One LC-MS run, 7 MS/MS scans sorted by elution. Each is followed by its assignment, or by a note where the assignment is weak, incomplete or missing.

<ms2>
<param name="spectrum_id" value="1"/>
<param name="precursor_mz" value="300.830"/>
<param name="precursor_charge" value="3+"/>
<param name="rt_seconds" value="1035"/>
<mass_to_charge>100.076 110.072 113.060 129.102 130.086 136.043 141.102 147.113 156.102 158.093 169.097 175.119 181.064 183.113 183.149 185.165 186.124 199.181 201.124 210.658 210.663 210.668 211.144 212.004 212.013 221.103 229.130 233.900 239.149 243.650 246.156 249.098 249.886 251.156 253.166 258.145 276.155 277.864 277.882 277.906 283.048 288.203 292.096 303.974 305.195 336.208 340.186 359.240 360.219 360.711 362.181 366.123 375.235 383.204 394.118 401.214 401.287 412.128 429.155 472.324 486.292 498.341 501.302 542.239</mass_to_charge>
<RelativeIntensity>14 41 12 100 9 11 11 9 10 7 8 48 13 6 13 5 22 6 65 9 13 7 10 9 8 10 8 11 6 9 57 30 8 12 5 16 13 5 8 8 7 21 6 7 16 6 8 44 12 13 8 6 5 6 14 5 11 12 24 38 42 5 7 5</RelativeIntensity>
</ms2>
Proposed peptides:
1. M[+31.9898]QHLIAR, 0.90
Modifications: dioxidation on M1
Backbone bonds with an ion: 5 of 6
Order not shown by the fragments: M1-Q2
Interpreted peaks:
110.072: immonium H
136.043: a1
158.093: y1-NH3
175.119: y1
229.130: y2-NH3
246.156: y2
292.096: b2
305.195: y5^2
359.240: y3
360.711: y6-NH3^2
412.128: b3-NH3
429.155: b3
472.324: y4
542.239: b4

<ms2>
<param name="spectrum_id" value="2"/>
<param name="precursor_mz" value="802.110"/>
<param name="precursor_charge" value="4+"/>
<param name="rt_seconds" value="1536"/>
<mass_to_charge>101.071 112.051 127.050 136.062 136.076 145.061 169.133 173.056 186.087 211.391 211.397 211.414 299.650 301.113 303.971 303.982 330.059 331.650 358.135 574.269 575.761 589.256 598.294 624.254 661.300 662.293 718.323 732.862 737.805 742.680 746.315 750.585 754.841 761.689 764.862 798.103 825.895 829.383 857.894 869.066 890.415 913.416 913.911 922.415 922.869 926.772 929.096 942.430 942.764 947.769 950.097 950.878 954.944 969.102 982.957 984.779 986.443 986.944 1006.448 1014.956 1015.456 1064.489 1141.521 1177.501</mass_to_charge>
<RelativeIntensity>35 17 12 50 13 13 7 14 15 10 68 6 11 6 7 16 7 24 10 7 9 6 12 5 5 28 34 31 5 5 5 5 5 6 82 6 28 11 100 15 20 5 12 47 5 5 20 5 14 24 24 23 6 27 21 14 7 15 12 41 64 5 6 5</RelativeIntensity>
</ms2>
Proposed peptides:
1. GDQGPM[+15.9949]GHQGPVGQEGEP[+15.9949]GRP[+15.9949]GSP[+15.9949]GLP[+15.9949]GM[+15.9949]P[+15.9949]GR, 0.30
Interpreted peaks:
101.071: immonium Q
145.061: a2
173.056: b2
186.087: QG internal
299.650: y6-CH4SO^2
301.113: b3
331.650: y6^2
358.135: b4
589.256: b12^2
598.294: y6-CH4SO
624.254: PM[+15.9949]GHQG internal
662.293: y6
732.862: y15-CH4SO^2
737.805: b15-NH3^2
746.315: b15^2
764.862: y15^2
825.895: y17-CH4SO^2
829.383: y16^2
857.894: y17^2
890.415: y18-CH4SO^2
913.416: y18-H2O^2
922.415: y18^2
950.097: y28^3
969.102: y29^3
982.957: y20-CH4SO^2
986.443: y19^2
986.944: y19^2 iso1
1006.448: y20-NH3^2
1014.956: y20^2
1015.456: y10-NH3
1064.489: y21^2
1141.521: y23^2
1177.501: b12

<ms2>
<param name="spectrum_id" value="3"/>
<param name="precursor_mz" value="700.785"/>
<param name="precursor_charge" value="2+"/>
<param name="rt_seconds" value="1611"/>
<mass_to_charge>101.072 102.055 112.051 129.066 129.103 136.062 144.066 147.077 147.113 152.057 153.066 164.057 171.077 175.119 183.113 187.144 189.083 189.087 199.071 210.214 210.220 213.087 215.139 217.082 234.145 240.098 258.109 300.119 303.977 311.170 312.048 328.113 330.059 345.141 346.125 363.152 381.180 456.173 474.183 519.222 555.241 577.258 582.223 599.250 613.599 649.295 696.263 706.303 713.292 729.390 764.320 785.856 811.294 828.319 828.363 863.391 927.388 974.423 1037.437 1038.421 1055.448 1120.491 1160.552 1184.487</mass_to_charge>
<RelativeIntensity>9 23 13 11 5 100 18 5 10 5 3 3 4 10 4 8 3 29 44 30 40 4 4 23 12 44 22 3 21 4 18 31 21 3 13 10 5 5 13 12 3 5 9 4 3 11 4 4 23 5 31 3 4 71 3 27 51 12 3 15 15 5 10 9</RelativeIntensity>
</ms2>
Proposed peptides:
1. DTEQVDNW[+31.9898]M[+15.9949]SK, 0.90
Modifications: dioxidation on W8 and oxidation on M9
Backbone bonds with an ion: 9 of 10
Order not shown by the fragments: D1-T2
Interpreted peaks:
101.072: immonium Q
102.055: immonium E
129.103: y1-H2O
147.113: y1
189.087: a2
199.071: b2-H2O
217.082: b2
234.145: y2
240.098: EQ-H2O internal
258.109: EQ internal
328.113: b3-H2O
346.125: b3
381.180: y3
456.173: b4-H2O
474.183: b4
519.222: y8-H2O^2
555.241: b5-H2O
582.223: y4-NH3
599.250: y4
649.295: y5-CH4SO
696.263: y5-NH3
713.292: y5
764.320: y6-CH4SO
811.294: y6-NH3
828.319: y6
863.391: y7-CH4SO
927.388: y7
1037.437: y8-H2O
1038.421: y8-NH3
1055.448: y8
1120.491: y9-CH4SO
1184.487: y9

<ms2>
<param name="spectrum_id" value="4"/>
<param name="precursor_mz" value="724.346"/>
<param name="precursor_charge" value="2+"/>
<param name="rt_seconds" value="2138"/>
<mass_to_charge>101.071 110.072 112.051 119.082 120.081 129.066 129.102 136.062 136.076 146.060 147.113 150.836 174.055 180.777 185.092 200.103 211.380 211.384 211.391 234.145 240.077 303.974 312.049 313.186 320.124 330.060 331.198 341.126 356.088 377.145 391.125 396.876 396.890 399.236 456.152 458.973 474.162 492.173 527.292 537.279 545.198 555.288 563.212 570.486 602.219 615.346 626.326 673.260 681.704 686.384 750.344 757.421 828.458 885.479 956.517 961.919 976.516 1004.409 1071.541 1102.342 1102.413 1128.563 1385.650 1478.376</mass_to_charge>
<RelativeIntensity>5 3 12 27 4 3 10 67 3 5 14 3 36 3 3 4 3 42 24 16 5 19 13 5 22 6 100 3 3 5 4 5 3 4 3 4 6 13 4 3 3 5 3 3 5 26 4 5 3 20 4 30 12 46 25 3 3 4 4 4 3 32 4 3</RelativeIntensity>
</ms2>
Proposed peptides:
1. TW[+31.9898]GDAGAAAGGGIPSK, 0.90
Modifications: dioxidation on W2
Backbone bonds with an ion: 12 of 15
Order not shown by the fragments: T1-W2
Interpreted peaks:
101.071: AG-CO internal
129.066: AG internal
129.102: y1-H2O
147.113: y1
185.092: PS internal
200.103: AGA internal
234.145: y2
313.186: y3-H2O
320.124: b2
331.198: y3
377.145: b3
391.125: W[+31.9898]GD internal
474.162: b4-H2O
492.173: b4
545.198: b5-H2O
563.212: b5
602.219: b6-H2O
615.346: y7
673.260: b7-H2O
686.384: y8
757.421: y9
828.458: y10
885.479: y11
956.517: y12
1004.409: b12
1071.541: y13
1128.563: y14

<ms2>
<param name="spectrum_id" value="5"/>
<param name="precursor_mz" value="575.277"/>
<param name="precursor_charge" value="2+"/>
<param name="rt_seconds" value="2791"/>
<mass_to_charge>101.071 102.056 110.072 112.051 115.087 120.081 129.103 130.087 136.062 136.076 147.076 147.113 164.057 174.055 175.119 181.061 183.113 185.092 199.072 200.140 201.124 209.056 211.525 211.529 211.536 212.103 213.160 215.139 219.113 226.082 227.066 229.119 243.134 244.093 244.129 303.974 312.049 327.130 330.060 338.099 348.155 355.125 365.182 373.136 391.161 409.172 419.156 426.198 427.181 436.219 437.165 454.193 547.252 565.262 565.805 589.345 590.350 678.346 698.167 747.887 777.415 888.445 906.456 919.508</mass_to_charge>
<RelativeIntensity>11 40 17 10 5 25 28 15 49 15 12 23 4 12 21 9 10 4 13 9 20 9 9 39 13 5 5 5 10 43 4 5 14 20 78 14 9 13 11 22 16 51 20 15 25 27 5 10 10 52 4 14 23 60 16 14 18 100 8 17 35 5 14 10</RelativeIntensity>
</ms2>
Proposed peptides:
1. ENEVLEAW[+31.9898]K, 0.90
Modifications: dioxidation on W8
Backbone bonds with an ion: 7 of 8
Order not shown by the fragments: E1-N2
Interpreted peaks:
102.056: a1
129.103: y1-H2O
130.087: y1-NH3
147.113: y1
201.124: EV-CO internal
213.160: VL internal
215.139: LE-CO internal
226.082: b2-H2O
227.066: b2-NH3
229.119: EV internal
243.134: LE internal
244.093: b2
348.155: y2-NH3
355.125: b3-H2O
365.182: y2
373.136: b3
419.156: EAW[+31.9898] internal
436.219: y3
454.193: b4-H2O
547.252: y4-H2O
565.262: y4
678.346: y5
777.415: y6
888.445: y7-H2O
906.456: y7

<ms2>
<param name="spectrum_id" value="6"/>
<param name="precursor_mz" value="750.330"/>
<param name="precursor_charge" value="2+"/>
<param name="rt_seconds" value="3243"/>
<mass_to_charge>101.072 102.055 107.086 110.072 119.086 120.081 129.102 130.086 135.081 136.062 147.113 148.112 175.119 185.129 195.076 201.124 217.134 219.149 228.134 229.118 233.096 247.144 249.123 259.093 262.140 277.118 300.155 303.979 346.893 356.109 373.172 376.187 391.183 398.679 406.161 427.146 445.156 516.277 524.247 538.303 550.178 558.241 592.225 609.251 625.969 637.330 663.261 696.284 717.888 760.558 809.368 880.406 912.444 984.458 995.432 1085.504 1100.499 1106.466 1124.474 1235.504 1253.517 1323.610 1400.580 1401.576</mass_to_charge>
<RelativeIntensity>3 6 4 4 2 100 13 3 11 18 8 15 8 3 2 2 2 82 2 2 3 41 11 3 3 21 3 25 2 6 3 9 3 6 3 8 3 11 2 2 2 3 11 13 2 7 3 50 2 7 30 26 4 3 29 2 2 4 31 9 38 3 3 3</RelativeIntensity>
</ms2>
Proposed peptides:
1. VFEEDALSW[+31.9898]EDK, 0.90
Modifications: dioxidation on W9
Backbone bonds with an ion: 11 of 11
Order not shown by the fragments: none
Interpreted peaks:
102.055: immonium E
120.081: immonium F
129.102: y1-H2O
130.086: y1-NH3
147.113: y1
185.129: AL internal
201.124: LS internal
219.149: a2
247.144: b2
249.123: FE-CO internal
259.093: EE internal
262.140: y2
277.118: FE internal
300.155: DAL internal
373.172: y3-H2O
376.187: b3
391.183: y3
406.161: FEE internal
445.156: EEDA internal
550.178: SW[+31.9898]ED internal
592.225: y4-NH3
609.251: y4
696.284: y5
809.368: y6
880.406: y7
995.432: y8
1106.466: y9-H2O
1124.474: y9
1235.504: y10-H2O
1253.517: y10
1400.580: y11
1401.576: y11 iso1

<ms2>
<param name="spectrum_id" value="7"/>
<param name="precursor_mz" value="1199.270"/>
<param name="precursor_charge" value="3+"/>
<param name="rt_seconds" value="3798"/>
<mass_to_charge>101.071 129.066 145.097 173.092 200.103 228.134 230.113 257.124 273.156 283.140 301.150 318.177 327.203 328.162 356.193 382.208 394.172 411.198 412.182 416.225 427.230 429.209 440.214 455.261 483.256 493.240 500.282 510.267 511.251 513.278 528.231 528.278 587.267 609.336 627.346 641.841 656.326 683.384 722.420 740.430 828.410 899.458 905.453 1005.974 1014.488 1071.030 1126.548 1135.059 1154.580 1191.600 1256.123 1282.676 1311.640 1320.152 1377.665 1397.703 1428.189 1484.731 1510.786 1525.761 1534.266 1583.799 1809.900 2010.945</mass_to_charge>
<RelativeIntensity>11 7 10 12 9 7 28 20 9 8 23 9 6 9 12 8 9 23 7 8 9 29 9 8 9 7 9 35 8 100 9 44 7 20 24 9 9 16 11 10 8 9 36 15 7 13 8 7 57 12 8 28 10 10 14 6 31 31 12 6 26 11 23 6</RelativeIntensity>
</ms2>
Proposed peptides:
1. TPAASSKLQEANAQLAEQTC[+57.0215]PHDLEM[+15.9949]TPVQRR isolated at M+2, 0.30
2. TPAASSKLQEANAQLAEQTC[+57.0215]P[+15.9949]HDLEMTPVQRR isolated at M+2, 0.20
3. QVAQTLQADVLWQMGYTGANVRVAVFDTGLSEK, 0.10
Interpreted peaks (best match):
101.071: immonium Q
1397.703: b14
1510.786: b15
1583.799: y27^2

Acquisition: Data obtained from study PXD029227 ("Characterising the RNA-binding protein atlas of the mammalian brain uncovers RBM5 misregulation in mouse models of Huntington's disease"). The sample material stems from Mus musculus. Conditions of this sample: material: brain hemisphere dissociated cells; genotype: wild type (R6/2 littermate); treatment: not cross-linked; extract: oligo(dT) pull-down of RNA-bound peptides; method: Q Exactive HF, C18 nanoLC, DDA. Cleavage enzyme: trypsin. Peptide fragmentation: HCD.